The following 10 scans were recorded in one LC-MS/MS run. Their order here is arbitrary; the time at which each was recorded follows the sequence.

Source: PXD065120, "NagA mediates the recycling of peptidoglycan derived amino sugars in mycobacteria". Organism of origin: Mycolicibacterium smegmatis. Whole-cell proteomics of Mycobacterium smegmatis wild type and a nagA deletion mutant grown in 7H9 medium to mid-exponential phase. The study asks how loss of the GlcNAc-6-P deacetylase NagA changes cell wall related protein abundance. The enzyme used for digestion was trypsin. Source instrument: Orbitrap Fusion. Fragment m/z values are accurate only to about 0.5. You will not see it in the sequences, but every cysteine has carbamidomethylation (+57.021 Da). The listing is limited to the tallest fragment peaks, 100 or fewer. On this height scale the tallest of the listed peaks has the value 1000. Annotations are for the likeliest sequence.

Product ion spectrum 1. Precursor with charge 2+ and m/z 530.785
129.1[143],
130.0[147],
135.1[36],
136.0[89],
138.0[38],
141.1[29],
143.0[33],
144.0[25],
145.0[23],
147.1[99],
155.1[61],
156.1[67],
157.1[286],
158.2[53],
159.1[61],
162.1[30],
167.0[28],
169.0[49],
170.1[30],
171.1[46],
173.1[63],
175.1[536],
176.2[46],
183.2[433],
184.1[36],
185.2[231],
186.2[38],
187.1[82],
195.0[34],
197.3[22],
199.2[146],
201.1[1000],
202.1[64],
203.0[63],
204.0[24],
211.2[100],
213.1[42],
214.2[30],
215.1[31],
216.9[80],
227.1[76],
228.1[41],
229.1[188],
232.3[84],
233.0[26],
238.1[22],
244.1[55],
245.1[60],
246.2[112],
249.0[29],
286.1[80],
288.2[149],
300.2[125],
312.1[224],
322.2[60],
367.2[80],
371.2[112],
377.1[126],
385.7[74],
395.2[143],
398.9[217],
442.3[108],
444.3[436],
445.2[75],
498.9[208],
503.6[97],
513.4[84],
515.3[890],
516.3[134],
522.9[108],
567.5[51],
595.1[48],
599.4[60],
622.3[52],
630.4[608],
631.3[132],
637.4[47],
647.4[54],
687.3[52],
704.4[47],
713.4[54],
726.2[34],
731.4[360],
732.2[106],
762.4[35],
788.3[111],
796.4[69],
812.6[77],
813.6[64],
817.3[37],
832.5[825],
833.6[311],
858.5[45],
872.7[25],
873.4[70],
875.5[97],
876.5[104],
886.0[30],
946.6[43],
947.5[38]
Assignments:
y(1): 175.1
y(2): 288.2
y(4): 444.3
y(5): 515.3
y(6): 630.4
y(7): 731.4
y(8): 832.5
b(2): 229.1
y(1)-H2O: 157.1
y(7)-H2O: 713.4
b(2)-H2O: 211.2
b(3)-H2O: 312.1
a(2): 201.1
a(9): 858.5
y(4) iso1: 445.2
y(5) iso1: 516.3
y(6) iso1: 631.3
y(7) iso1: 732.2
y(8) iso1: 833.6
Putative peptide: EVTTDAGVLR
Assignment confidence: confident
Eluted at 32.9 min

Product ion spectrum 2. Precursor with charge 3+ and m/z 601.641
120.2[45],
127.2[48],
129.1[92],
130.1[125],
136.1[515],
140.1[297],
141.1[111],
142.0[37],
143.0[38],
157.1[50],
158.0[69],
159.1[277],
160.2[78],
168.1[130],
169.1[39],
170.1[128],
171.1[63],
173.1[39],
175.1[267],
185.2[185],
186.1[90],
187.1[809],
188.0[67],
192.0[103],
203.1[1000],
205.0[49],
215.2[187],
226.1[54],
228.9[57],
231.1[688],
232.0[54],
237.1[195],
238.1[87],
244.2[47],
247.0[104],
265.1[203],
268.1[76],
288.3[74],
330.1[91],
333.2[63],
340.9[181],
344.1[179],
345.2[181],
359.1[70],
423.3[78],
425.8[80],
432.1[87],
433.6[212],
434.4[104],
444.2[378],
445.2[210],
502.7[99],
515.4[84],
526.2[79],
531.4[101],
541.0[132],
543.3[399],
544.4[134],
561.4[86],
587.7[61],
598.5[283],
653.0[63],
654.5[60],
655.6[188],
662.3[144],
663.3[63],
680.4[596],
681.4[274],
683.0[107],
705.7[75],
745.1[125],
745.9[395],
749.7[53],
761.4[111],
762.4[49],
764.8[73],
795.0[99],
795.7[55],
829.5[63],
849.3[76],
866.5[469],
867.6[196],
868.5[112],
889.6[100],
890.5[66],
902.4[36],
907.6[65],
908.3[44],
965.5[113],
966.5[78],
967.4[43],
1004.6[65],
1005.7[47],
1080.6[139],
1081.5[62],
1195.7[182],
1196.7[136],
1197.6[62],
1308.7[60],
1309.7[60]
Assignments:
y(1): 175.1
y(2): 288.3
y(3): 345.2
y(3)++: 173.1
y(4): 444.2
y(5): 543.3
y(6): 680.4
y(6)++: 340.9
y(7): 866.5
y(7)++: 433.6
y(8): 965.5
y(9): 1080.6
y(9)++: 541.0
y(10): 1195.7
y(10)++: 598.5
y(11): 1308.7
b(2): 231.1
y(1)-H2O: 157.1
y(6)-H2O: 662.3
a(2): 203.1
imm. Y: 136.1
imm. W: 159.1
y(5) iso1: 544.4
y(6)-H2O iso1: 663.3
y(6) iso1: 681.4
y(7) iso1: 867.6
y(8) iso1: 966.5
y(9) iso1: 1081.5
y(10) iso1: 1196.7
y(11) iso1: 1309.7
Putative peptide: TEYTIDDVWHVVGLR
Assignment confidence: confident
Eluted at 100.8 min

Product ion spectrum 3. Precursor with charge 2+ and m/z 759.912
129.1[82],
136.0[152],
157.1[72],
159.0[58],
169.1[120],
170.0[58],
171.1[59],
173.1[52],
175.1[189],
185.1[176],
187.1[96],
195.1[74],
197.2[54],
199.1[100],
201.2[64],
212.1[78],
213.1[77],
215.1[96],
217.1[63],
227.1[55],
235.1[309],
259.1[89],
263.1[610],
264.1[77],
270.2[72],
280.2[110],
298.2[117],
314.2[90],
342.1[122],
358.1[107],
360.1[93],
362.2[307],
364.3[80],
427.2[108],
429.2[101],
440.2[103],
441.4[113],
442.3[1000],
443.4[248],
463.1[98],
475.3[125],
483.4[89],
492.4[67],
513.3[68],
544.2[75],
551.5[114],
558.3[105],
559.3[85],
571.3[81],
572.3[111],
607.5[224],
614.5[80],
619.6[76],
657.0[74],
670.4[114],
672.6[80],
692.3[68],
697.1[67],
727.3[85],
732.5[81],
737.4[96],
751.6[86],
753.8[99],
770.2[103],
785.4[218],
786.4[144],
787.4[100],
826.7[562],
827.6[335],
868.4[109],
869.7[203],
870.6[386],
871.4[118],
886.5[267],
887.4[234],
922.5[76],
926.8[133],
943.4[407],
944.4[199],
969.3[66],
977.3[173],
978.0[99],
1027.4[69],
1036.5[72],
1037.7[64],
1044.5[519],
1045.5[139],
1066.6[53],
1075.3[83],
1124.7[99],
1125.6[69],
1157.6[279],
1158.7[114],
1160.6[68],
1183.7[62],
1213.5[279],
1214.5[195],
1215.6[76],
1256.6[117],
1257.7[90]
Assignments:
y(1): 175.1
y(4): 442.3
y(6): 670.4
y(8): 886.5
y(9): 943.4
y(10): 1044.5
y(11): 1157.6
y(12): 1256.6
b(2): 263.1
b(3): 362.2
b(4): 475.3
y(1)-H2O: 157.1
y(2)-H2O: 270.2
y(8)-H2O: 868.4
y(10)-NH3: 1027.4
b(5)-H2O: 558.3
b(12)-H2O: 1213.5
a(2): 235.1
y(4) iso1: 443.4
y(10) iso1: 1045.5
y(11) iso1: 1158.7
b(12)-H2O iso1: 1214.5
y(12) iso1: 1257.7
Putative peptide: YVVLTGSELDPGIR
Assignment confidence: confident
Eluted at 72.8 min

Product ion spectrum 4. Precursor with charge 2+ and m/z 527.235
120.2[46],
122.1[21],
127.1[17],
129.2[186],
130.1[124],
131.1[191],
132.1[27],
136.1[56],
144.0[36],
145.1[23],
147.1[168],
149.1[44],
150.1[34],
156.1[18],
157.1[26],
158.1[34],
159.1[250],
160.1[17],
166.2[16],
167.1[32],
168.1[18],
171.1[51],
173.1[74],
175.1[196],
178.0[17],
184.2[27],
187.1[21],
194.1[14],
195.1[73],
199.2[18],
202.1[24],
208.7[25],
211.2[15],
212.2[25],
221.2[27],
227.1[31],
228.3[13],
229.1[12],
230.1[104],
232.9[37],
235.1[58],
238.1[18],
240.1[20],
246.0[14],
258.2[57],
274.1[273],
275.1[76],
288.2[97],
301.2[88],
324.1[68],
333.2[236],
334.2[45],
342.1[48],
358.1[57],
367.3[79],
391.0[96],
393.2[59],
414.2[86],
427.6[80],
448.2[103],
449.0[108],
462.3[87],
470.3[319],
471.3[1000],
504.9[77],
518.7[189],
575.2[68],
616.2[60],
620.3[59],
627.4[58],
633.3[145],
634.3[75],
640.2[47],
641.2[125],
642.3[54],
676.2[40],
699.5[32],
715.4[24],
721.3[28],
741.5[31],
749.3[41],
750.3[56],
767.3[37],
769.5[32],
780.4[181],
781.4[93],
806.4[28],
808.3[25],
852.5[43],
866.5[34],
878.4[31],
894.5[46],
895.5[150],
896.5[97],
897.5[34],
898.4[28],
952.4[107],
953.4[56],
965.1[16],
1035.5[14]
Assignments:
y(1): 147.1
y(3): 333.2
y(4): 470.3
y(5): 633.3
y(6): 780.4
y(6)++: 391.0
y(7): 895.5
y(7)++: 448.2
y(8): 952.4
b(2): 159.1
b(3): 274.1
b(6): 721.3
y(1)-H2O: 129.2
y(2)-H2O: 258.2
y(7)-NH3: 878.4
a(2): 131.1
a(4): 393.2
a(7): 750.3
imm. F: 120.2
imm. Y: 136.1
y(5) iso1: 634.3
y(6) iso1: 781.4
y(7) iso1: 896.5
y(8) iso1: 953.4
Putative peptide: TGDFYHGEK
Assignment confidence: confident
Eluted at 21.8 min

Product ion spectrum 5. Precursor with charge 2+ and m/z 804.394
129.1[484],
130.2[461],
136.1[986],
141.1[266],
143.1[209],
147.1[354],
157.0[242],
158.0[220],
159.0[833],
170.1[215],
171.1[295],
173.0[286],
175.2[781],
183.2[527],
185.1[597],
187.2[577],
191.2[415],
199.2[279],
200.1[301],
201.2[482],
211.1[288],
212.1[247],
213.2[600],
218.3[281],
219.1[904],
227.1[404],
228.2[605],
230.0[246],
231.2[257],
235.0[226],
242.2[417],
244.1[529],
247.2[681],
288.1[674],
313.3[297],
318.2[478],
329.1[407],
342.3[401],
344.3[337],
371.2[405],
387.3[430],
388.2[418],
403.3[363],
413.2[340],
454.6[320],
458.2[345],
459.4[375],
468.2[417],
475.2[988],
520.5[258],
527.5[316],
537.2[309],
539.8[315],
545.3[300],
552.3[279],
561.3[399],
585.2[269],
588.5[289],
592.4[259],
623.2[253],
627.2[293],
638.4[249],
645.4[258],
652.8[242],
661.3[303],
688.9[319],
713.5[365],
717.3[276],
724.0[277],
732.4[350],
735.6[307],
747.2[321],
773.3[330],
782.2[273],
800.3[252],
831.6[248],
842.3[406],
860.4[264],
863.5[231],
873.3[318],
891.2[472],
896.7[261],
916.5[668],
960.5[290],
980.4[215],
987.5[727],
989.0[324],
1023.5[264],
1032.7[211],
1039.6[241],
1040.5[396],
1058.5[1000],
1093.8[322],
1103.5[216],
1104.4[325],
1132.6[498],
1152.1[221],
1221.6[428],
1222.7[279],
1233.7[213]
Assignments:
y(1): 175.2
y(4): 475.2
y(6): 661.3
y(7): 732.4
y(9): 916.5
y(10): 987.5
y(11): 1058.5
y(12): 1221.6
b(3): 288.1
b(4): 387.3
y(1)-H2O: 157.0
b(2)-H2O: 141.1
imm. Y: 136.1
y(12) iso1: 1222.7
Putative peptide: TGEVYAALAAADWGGR
Assignment confidence: confident
Eluted at 86.5 min

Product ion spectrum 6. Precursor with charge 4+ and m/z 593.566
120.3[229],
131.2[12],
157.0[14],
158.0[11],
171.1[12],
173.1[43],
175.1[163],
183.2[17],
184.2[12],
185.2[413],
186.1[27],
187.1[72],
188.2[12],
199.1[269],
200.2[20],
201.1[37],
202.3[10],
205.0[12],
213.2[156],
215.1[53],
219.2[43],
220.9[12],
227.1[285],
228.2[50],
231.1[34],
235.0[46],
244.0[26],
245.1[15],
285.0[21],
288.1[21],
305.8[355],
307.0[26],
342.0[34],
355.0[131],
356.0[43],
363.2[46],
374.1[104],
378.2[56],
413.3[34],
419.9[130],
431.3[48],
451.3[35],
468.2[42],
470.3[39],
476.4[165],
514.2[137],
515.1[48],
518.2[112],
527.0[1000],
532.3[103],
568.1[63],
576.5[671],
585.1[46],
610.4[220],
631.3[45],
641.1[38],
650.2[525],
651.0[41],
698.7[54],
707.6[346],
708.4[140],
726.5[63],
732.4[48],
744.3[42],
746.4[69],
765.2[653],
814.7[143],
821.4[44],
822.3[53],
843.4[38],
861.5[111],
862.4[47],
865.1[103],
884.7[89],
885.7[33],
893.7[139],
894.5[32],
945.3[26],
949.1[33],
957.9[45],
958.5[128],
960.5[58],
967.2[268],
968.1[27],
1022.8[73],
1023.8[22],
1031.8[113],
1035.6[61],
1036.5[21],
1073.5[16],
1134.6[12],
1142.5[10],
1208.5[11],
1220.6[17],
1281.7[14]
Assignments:
y(1): 175.1
y(3): 468.2
y(5): 610.4
y(5)++: 305.8
y(6)++: 363.2
y(7)++: 419.9
y(8)++: 476.4
y(9)++: 527.0
y(10)++: 576.5
y(11)++: 650.2
y(12)++: 707.6
y(13)++: 765.2
y(14)++: 814.7
y(15)++: 865.1
y(16)++: 893.7
y(17)++: 967.2
y(18)++: 1031.8
b(2): 213.2
b(7): 744.3
b(8): 843.4
b(9): 958.5
b(10): 1073.5
b(11): 1220.6
y(3)-NH3: 451.3
y(7)-NH3: 821.4
y(9)-NH3: 1035.6
y(16)-H2O++: 884.7
a(2): 185.2
imm. F: 120.3
y(9)-NH3 iso1: 1036.5
Putative peptide: VLPEFGTVDDFVTLLDAAHRR
Assignment confidence: confident
Eluted at 103.0 min

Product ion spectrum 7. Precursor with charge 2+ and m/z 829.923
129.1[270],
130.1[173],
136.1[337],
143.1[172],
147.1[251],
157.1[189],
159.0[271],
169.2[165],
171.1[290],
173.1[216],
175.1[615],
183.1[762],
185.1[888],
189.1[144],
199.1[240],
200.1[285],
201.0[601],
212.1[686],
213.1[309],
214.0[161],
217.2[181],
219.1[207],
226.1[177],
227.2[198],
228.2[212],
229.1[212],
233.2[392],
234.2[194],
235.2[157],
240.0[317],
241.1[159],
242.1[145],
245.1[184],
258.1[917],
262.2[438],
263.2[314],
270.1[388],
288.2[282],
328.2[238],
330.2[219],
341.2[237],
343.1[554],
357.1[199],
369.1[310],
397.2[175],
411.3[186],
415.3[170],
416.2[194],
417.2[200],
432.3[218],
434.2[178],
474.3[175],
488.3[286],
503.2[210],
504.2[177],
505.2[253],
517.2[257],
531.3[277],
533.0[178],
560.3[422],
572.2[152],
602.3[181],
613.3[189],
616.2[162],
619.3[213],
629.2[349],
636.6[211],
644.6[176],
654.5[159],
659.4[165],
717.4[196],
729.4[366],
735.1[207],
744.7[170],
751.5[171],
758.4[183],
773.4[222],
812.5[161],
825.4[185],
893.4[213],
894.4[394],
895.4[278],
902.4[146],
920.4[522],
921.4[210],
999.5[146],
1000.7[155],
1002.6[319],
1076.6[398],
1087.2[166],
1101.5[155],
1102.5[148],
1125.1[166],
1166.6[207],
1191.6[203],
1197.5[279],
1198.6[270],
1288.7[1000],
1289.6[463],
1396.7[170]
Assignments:
y(1): 147.1
y(2): 262.2
y(5): 560.3
y(6): 659.4
y(7): 773.4
y(8): 920.4
y(10): 1076.6
y(11): 1191.6
y(12): 1288.7
b(2): 201.0
b(3): 258.1
y(1)-H2O: 129.1
y(2)-NH3: 245.1
y(8)-H2O: 902.4
b(2)-H2O: 183.1
b(3)-H2O: 240.0
a(2): 173.1
a(4): 343.1
y(8) iso1: 921.4
y(12) iso1: 1289.6
Putative peptide: EAGLPDGVFNVLQGDK
Assignment confidence: probable
Eluted at 94.1 min

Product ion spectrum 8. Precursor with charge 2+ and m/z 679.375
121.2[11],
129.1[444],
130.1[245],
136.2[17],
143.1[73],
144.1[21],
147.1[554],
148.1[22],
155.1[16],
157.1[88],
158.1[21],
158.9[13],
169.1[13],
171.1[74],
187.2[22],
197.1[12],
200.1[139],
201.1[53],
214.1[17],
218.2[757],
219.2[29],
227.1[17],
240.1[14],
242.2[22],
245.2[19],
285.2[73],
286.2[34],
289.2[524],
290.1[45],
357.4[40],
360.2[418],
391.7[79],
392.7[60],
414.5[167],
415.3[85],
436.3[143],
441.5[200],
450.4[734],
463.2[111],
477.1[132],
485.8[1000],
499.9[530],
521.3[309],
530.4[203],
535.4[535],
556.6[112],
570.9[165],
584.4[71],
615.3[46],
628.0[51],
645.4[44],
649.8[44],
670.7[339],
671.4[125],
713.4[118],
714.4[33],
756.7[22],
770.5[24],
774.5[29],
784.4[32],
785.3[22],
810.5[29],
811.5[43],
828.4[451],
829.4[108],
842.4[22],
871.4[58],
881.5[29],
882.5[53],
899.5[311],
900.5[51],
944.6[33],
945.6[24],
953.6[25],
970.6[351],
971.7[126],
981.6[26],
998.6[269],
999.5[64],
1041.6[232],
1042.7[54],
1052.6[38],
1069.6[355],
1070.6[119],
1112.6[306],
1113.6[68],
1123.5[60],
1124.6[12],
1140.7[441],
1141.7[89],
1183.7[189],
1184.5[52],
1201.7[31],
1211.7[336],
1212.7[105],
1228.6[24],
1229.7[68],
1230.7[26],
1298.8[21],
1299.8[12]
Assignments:
y(1): 147.1
y(2): 218.2
y(3): 289.2
y(4): 360.2
y(6): 530.4
y(7): 645.4
y(8): 774.5
y(10): 944.6
y(12): 1201.7
b(2): 285.2
b(5): 584.4
b(6): 713.4
b(7): 828.4
b(8): 899.5
b(8)++: 450.4
b(9): 998.6
b(9)++: 499.9
b(10): 1069.6
b(10)++: 535.4
b(11): 1140.7
b(11)++: 570.9
b(12): 1211.7
y(2)-H2O: 200.1
b(7)-H2O: 810.5
b(7)-NH3: 811.5
b(8)-H2O: 881.5
b(8)-NH3: 882.5
b(9)-NH3: 981.6
b(10)-NH3: 1052.6
b(11)-NH3: 1123.5
a(1): 129.1
a(10): 1041.6
a(12) or y(12)-H2O: 1183.7
p-H2O++: 670.7
b(6) iso1: 714.4
b(7) iso1: 829.4
b(8) iso1: 900.5
y(10) iso1: 945.6
b(9) iso1: 999.5
b(10) iso1: 1070.6
b(11)-NH3 iso1: 1124.6
b(11) iso1: 1141.7
b(12) iso1: 1212.7
Putative peptide: RKEAVEDAVAAAK
Assignment confidence: confident
Eluted at 22.3 min

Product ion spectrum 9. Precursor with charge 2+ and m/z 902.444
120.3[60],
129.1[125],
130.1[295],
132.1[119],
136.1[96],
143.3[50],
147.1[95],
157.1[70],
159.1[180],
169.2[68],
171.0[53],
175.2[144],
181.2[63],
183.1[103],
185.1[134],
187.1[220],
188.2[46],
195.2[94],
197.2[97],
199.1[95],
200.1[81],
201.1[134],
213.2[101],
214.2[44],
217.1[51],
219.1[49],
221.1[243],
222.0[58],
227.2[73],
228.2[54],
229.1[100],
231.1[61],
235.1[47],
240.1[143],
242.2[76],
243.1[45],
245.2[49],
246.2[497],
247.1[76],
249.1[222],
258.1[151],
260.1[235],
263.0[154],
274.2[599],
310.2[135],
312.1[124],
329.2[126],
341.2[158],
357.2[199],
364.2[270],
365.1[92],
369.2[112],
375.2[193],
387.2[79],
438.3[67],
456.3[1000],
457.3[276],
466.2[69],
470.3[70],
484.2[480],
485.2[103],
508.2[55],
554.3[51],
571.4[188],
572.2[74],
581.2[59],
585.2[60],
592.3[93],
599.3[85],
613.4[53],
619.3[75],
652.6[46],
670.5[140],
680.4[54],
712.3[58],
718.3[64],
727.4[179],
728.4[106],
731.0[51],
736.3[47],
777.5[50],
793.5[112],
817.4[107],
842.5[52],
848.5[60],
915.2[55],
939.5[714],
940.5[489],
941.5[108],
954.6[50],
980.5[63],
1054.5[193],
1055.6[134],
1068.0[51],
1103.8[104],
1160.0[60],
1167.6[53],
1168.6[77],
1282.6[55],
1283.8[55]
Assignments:
y(1): 147.1
y(2): 260.1
y(4): 456.3
y(5): 571.4
y(6): 670.5
y(7): 727.4
y(8): 842.5
y(9): 939.5
y(9)++: 470.3
y(10): 1054.5
y(11): 1167.6
y(12): 1282.6
b(2): 274.2
b(3): 375.2
y(1)-H2O: 129.1
y(1)-NH3: 130.1
y(2)-H2O: 242.2
y(3)-H2O: 341.2
y(4)-H2O: 438.3
y(5)-NH3: 554.3
b(3)-H2O: 357.2
b(5)-H2O: 619.3
a(2): 246.2
imm. W: 159.1
y(4) iso1: 457.3
y(5) iso1: 572.2
y(7) iso1: 728.4
y(9) iso1: 940.5
y(10) iso1: 1055.6
y(12) iso1: 1283.8
Putative peptide: SWTFDLDPDGVDPVLK
Assignment confidence: confident
Eluted at 104.0 min

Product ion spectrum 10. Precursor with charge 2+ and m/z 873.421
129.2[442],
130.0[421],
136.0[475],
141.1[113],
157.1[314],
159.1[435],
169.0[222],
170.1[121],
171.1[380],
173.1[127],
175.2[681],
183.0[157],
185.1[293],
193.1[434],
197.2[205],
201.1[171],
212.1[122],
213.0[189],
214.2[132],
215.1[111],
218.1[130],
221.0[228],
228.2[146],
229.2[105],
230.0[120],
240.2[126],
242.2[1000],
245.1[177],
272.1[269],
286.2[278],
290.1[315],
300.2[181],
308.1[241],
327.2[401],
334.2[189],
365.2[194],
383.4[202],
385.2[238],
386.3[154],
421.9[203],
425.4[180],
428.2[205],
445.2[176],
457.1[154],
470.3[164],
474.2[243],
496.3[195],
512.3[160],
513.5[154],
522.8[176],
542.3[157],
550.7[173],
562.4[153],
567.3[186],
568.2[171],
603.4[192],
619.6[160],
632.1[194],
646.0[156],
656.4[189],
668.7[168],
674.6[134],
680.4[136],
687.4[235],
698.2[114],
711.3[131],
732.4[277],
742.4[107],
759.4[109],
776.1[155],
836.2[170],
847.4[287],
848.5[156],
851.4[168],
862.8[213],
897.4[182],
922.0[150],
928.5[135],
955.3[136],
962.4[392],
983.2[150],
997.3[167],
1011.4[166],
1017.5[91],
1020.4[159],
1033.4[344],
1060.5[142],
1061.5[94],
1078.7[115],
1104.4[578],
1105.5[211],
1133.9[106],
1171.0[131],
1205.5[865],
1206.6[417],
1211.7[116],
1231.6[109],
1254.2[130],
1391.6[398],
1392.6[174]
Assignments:
y(1): 175.2
y(4): 474.2
y(6): 732.4
y(7): 847.4
y(8): 962.4
y(9): 1033.4
y(10): 1104.4
y(11): 1205.5
y(12): 1391.6
b(2): 171.1
b(3): 242.2
y(1)-H2O: 157.1
y(3)-H2O or a(4): 327.2
y(5) or y(11)++: 603.4
imm. W: 159.1
y(7) iso1: 848.5
y(10) iso1: 1105.5
y(11) iso1: 1206.6
y(12) iso1: 1392.6
Putative peptide: LGAIWTAADDEEEAVR
Assignment confidence: confident
Eluted at 71.5 min